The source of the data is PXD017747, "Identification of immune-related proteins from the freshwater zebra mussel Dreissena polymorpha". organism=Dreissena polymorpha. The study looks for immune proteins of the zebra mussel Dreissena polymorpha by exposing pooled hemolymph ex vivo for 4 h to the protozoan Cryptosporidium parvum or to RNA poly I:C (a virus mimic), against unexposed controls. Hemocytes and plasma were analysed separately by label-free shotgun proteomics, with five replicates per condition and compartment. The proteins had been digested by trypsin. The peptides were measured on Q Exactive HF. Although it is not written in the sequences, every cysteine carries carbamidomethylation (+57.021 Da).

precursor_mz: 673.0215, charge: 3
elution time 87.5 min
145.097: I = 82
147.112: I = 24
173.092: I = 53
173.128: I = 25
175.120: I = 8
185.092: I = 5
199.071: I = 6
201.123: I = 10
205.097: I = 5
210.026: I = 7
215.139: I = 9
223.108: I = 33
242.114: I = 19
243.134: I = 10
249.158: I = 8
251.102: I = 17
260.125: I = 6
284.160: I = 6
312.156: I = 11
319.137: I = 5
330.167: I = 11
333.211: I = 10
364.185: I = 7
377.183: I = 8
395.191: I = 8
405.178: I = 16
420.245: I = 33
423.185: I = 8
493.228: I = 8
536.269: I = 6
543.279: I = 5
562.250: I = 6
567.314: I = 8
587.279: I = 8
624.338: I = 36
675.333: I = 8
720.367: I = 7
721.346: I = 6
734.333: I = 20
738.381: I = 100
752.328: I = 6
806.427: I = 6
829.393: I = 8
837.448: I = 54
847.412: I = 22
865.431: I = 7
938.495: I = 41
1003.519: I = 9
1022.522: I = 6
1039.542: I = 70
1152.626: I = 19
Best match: TASYIESLITTVNGFSSVK (firm, 99%)
PTMs: none
Chemical formula: C90H145N21O31
Precursor mass error: +0.6 ppm
Stretches of unproven order: T1-A2, E6-L8, S17-V18
Ions assigned: 738.381 = y7, 145.097 = a2, 1039.542 = y10, 837.448 = y8, 173.092 = b2, 938.495 = y9, 624.338 = y6, 223.108 = internal-SY-CO, 420.245 = y4, 173.128 = internal-SL-CO, 147.112 = y1, 847.412 = b8-H2O, 734.333 = b7-H2O, 1152.626 = y11, 242.114 = b3-H2O, 251.102 = internal-SY, 405.178 = b4-H2O, 312.156 = internal-IES-H2O, 330.167 = internal-IES, 333.211 = y3, 201.123 = internal-SL, 243.134 = internal-IE, 215.139 = internal-IT, 567.314 = y5, 423.185 = b4, 395.191 = a4, 493.228 = internal-SYIE, 364.185 = internal-SYI, 865.431 = b8, 720.367 = y7-H2O, 721.346 = y7-NH3, 260.125 = b3, 536.269 = b5, 1022.522 = y10-NH3, 284.160 = y5^2, 319.137 = internal-NGF, 205.097 = internal-GF